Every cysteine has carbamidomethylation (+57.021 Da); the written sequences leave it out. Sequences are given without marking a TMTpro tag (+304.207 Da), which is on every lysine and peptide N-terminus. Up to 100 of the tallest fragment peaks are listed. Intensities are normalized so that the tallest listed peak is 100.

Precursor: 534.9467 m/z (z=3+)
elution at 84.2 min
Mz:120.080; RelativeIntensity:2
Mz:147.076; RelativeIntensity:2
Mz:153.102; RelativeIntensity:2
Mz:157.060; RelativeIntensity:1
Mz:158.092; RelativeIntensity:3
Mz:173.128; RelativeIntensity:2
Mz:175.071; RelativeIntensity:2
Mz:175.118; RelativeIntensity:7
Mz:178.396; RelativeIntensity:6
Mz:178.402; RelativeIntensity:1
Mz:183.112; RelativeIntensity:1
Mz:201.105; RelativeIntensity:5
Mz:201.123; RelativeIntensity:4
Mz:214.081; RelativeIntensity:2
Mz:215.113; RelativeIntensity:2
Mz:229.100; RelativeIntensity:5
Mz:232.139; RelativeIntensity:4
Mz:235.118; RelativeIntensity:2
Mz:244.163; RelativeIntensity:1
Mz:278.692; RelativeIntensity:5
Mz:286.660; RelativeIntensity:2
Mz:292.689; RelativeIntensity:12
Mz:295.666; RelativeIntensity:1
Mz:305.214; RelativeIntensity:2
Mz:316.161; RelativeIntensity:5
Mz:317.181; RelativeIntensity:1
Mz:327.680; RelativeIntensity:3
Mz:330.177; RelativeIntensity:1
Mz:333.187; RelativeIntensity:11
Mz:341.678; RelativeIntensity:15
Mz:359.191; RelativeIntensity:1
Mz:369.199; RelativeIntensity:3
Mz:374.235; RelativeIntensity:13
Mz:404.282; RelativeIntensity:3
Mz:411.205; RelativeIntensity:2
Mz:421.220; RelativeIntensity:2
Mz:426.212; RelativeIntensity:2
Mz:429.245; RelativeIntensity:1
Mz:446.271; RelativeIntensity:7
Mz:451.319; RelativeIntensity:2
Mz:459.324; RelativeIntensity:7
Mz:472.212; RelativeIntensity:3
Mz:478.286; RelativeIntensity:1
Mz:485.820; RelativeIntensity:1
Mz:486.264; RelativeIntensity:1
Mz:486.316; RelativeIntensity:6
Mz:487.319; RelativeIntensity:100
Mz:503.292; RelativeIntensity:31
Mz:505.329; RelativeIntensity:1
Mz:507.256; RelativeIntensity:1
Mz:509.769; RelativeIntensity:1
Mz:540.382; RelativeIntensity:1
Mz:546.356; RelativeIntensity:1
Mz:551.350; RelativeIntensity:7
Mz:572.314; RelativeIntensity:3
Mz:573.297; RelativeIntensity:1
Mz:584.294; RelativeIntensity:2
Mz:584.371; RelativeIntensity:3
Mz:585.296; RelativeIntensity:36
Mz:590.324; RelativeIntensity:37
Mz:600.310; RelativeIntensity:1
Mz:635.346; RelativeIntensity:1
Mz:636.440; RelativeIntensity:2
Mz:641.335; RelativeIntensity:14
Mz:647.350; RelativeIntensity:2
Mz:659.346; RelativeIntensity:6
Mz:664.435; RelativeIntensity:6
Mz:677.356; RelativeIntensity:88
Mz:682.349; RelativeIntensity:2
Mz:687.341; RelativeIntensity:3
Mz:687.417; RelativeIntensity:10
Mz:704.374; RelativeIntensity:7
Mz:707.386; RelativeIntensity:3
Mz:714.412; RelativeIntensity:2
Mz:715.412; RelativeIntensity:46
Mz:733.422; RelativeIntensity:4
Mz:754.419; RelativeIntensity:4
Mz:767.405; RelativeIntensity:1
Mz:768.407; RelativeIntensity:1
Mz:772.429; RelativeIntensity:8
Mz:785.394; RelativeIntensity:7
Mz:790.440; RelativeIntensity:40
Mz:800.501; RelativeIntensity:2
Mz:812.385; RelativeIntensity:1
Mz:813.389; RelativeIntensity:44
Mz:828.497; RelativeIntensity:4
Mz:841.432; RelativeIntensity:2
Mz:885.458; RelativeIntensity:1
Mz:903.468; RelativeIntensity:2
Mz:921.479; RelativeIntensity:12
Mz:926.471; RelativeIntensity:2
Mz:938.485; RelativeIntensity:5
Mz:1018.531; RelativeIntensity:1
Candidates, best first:
#1 S[Phospho]LPMLSSGLTGR: confident
Molecular formula: C59[13C]7H117N16[15N]2O23PS
Explained intensity: 75%
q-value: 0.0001
From protein: Bromo adjacent homology domain-containing 1 protein (BAHD1, Q8TBE0)
Residues: 8-19
Precursor neutral mass: 1601.818 Da
Order not fixed by the main ion series: none
Marked peaks:
* 175.118 = y1
* 232.139 = y2
* 333.187 = y3
* 446.271 = y4
* 503.292 = y5
* 590.324 = y6
* 295.666 = y6^2
* 677.356 = y7
* 790.440 = y8
* 921.479 = y9
* 1018.531 = y10
* 509.769 = y10^2
* 472.212 = b1
* 585.296 = b2
* 682.349 = b3
* 813.389 = b4
* 926.471 = b5
* 158.092 = y1-NH3
* 215.113 = y2-NH3
* 316.161 = y3-NH3
* 429.245 = y4-NH3
* 486.264 = y5-NH3
* 572.314 = y6-H2O
* 573.297 = y6-NH3
* 286.660 = y6-H2O^2
* 659.346 = y7-H2O
* 330.177 = y7-H2O^2
* 772.429 = y8-H2O
* 903.468 = y9-H2O
* 487.319 = b2-H3PO4
* 584.371 = b3-H3PO4
* 715.412 = b4-H3PO4
* 828.497 = b5-H3PO4
* 785.394 = a4
* 147.076 = SS-CO internal
* 157.060 = SS-H2O internal
* 173.128 = LS-CO internal
* 175.071 = SS internal
* 183.112 = LS-H2O internal
* 201.105 = PM-CO internal
* 201.123 = LS internal
* 229.100 = PM internal
* 359.191 = SGLT internal
* 305.214 = cleaved tag

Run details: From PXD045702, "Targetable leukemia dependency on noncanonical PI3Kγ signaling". The sample originates from Homo sapiens. Experimental condition: extract: phosphopeptide enrichment (Fe-NTA). Enzymatic digestion was performed using trypsin. How were the spectra acquired? On Orbitrap Fusion Lumos, using HCD.